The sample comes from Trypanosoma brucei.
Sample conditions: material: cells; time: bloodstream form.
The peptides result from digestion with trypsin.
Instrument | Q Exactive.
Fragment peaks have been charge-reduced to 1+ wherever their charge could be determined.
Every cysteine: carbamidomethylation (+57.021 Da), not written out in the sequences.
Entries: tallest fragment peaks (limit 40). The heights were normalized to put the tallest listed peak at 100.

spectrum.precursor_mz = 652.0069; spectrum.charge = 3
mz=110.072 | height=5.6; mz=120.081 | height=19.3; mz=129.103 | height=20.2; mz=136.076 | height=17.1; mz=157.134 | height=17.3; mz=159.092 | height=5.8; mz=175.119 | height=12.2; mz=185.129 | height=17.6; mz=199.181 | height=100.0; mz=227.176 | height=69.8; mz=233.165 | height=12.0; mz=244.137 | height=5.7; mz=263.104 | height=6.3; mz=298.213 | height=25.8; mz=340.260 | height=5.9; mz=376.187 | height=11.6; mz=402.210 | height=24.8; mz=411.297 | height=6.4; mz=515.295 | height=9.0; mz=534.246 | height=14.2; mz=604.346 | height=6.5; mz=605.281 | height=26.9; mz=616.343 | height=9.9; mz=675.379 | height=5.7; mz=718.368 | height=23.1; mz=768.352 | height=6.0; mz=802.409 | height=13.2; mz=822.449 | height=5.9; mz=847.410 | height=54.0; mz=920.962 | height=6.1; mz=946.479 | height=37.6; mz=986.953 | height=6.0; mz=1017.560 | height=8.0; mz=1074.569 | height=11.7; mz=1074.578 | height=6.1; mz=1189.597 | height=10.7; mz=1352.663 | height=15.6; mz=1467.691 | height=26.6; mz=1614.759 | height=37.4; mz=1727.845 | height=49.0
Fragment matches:
F immonium: 120.081
Y immonium: 136.076
int. LA-CO: 157.134
y1: 175.119
int. LA: 185.129
a2: 199.181
b2: 227.176
int. FD: 263.104
b3: 340.260
int. LFD: 376.187
y4: 534.246
y5: 605.281
y6: 718.368
y7: 847.410
y15++: 920.962
y8: 946.479
y9: 1074.569
y10: 1189.597
y11: 1352.663
y12: 1467.691
y13: 1614.759
y14: 1727.845
Peptide candidates: {"ILLFDYDKVELANMNR": "firm, 99%"}
Elemental formula: C88H140N22O26S
Calculated mass: 1953.0030 Da
Precursor error: -2.1 ppm
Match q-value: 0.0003
From protein: Ubiquitin-like modifier-activating enzyme 5 (Tb09.160.4430, Q38EW4)
Residues: 68-83
Observed mass: 1952.999 Da